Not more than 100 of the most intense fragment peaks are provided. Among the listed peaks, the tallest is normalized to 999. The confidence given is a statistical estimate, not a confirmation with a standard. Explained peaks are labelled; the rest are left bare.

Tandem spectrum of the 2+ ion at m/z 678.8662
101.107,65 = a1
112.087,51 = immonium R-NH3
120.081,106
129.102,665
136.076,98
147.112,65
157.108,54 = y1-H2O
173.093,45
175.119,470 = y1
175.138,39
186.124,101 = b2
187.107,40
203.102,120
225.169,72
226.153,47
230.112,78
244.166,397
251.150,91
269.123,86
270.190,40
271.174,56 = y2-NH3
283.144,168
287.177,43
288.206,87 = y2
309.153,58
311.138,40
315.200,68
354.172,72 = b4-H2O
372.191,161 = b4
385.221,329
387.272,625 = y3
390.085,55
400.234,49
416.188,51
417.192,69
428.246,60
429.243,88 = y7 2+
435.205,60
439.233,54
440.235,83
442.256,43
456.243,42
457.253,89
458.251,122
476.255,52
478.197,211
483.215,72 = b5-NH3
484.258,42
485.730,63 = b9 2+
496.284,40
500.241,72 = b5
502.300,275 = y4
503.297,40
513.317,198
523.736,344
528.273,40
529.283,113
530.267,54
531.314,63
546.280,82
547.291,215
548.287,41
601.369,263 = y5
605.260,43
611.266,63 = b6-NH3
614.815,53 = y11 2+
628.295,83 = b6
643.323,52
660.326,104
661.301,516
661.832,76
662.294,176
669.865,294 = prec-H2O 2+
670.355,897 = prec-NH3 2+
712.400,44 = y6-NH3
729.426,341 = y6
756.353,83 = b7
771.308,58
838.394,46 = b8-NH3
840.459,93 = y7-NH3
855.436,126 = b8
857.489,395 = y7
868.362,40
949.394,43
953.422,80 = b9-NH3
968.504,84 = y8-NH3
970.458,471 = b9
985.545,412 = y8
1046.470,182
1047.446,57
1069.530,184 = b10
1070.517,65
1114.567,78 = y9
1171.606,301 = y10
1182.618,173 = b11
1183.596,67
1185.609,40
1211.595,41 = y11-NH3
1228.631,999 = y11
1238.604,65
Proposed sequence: KGGEQQQVDVIR (high, 99%)
Mods: none
Chemical formula: C56H97N19O20
Mass error: +1.6 ppm
Source protein: Peptide/nickel transport system substrate-binding protein (SAMN02745218_00165, A0A1M4SMB4)
Residues: 38-49
Precursor neutral mass: 1355.718 Da
Specificity: one end was not made by the enzyme
Residues whose order the peaks leave open: none

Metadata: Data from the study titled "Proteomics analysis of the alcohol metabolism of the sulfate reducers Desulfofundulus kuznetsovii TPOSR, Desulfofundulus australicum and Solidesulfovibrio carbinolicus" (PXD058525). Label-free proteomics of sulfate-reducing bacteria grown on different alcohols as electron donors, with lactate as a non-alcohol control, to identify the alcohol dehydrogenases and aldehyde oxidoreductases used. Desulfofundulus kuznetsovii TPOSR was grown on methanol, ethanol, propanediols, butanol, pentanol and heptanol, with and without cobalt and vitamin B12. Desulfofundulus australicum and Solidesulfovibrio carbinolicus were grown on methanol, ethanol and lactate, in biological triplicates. Sample details: organism: Desulfofundulus kuznetsovii; strain: TPOSR; material: cells; genotype: wild type; treatment: electron donor: butanol; dose: 5 mM; medium: sulfate basal medium with cobalt and vitamin B12; time: mid-exponential phase; setting: 55 °C. Digestion enzyme: trypsin. Instrument: Orbitrap Exploris 480, HCD.